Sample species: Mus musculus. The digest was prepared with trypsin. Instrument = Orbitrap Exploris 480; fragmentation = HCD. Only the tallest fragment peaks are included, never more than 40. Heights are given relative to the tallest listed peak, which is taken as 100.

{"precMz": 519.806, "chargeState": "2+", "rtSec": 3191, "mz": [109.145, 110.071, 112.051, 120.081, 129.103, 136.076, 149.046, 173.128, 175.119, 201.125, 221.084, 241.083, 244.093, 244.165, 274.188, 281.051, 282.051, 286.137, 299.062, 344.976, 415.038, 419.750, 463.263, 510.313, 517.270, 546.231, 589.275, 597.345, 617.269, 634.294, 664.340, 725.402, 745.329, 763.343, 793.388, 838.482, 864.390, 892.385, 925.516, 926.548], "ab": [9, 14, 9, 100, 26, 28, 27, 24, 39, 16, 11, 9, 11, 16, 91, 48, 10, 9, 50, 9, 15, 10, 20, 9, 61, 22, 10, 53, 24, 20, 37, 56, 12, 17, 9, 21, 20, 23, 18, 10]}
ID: LSIQSHVVR
How sure: almost certain, 99%
Also possible: -
Calculated mass: 1037.5982 Da | Matched intensity: 36% | Backbone bonds with an ion: 7 of 8 | Source protein: Pyridoxal kinase (Pdxk, Q8K183) | Position in protein: 8-16 | Species: Mus musculus | Precursor neutral mass: 1037.597 Da | Specificity: one end was not made by the enzyme
Identified fragments:
110.071,imm H
173.128,a2
175.119,y1
201.125,b2
274.188,y2
419.750,y7^2+
463.263,y8^2+
510.313,y4
597.345,y5
725.402,y6
838.482,y7
925.516,y8